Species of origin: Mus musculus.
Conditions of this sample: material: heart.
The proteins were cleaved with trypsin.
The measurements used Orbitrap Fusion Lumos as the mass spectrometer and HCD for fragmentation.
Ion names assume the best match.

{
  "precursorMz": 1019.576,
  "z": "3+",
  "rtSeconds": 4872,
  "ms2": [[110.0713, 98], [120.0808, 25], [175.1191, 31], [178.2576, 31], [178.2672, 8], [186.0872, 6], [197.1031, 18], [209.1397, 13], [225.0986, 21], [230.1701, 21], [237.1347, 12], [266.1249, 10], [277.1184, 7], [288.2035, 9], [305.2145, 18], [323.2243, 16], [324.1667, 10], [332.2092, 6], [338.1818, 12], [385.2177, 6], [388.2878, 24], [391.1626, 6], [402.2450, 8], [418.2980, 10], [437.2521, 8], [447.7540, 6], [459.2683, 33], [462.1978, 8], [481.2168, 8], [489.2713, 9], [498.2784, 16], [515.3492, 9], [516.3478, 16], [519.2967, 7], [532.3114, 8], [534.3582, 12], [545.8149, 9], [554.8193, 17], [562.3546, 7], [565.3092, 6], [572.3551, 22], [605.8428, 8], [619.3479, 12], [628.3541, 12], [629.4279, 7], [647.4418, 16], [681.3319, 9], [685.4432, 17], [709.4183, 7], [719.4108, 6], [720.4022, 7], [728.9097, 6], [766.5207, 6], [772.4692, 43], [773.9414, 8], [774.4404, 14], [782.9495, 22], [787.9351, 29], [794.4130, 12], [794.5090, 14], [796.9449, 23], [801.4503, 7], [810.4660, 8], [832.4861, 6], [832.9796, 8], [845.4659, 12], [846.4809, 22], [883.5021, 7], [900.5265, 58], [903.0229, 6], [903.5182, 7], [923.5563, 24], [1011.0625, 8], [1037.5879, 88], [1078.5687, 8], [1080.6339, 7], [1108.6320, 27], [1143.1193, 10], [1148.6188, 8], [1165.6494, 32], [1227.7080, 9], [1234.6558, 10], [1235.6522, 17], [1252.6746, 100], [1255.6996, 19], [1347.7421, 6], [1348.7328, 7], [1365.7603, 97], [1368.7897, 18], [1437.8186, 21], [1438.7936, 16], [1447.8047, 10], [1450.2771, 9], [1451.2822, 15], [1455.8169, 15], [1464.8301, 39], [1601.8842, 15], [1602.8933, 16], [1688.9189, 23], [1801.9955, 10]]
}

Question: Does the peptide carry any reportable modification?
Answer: Yes. Mods: a TMTpro tag on K3.

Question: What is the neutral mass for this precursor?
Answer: 3055.706 Da, obtained as 3 × (m/z − 1.00728).

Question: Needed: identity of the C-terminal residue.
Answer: Arginine, written R.

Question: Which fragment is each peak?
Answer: 175.1191 y1 | 288.2035 y2 | 402.2450 y3 | 459.2683 y4 | 572.3551 y5 | 685.4432 y6 | 772.4692 y7 | 900.5265 y8 | 1165.6494 y10 | 1252.6746 y11 | 1365.7603 y12 | 1464.8301 y13 | 1601.8842 y14 | 801.4503 y14^2+ | 1688.9189 y15 | 1801.9955 y16 | 647.4418 b3 | 794.5090 b4 | 923.5563 b5 | 1037.5879 b6 | 519.2967 b6^2+ | 1108.6320 b7 | 554.8193 b7^2+ | 1255.6996 b8 | 628.3541 b8^2+ | 1368.7897 b9 | 1455.8169 b10 | 796.9449 b11^2+ | 846.4809 b12^2+ | 903.0229 b13^2+ | 1143.1193 b17^2+ | 385.2177 y3-17 | 883.5021 y8-17 | 1148.6188 y10-17 | 1234.6558 y11-18 | 1235.6522 y11-17 | 1347.7421 y12-18 | 1348.7328 y12-17 | 1447.8047 y13-17 | 629.4279 b3-18 | 545.8149 b7-18^2+ | 619.3479 b8-18^2+ | 1437.8186 b10-18 | 1438.7936 b10-17 | 719.4108 b10-18^2+ | 787.9351 b11-18^2+ | 1080.6339 a7 | 1227.7080 a8 | 186.0872 int(NA) | 197.1031 int(SH-28) | 209.1397 int(HV-28) | 225.0986 int(SH) | 237.1347 int(HV) | 266.1249 int(QH) | 277.1184 int(FE) | 324.1667 int(SHV) | 338.1818 int(LSH) | 391.1626 int(FEN) | 437.2521 int(LSHV) | 462.1978 int(FENA) | 481.2168 int(SQHQ) | 516.3478 int(TK(+304.21)-18) | 534.3582 int(TK(+304.21)) | 709.4183 int(K(+304.21)FE) | 810.4660 int(TK(+304.21)FE) | 110.0713 imm(H) | 120.0808 imm(F) | 305.2145 cleaved tag | 903.5182 b13^2+ isotope | 1602.8933 y14 isotope

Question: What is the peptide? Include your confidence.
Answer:
* ITK(+304.21)FENAFLSHVISQHQSLLGNIR 99%

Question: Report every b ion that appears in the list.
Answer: b3, b4, b5, b6, b7, b8, b9, b10, b11, b12, b13 and b17.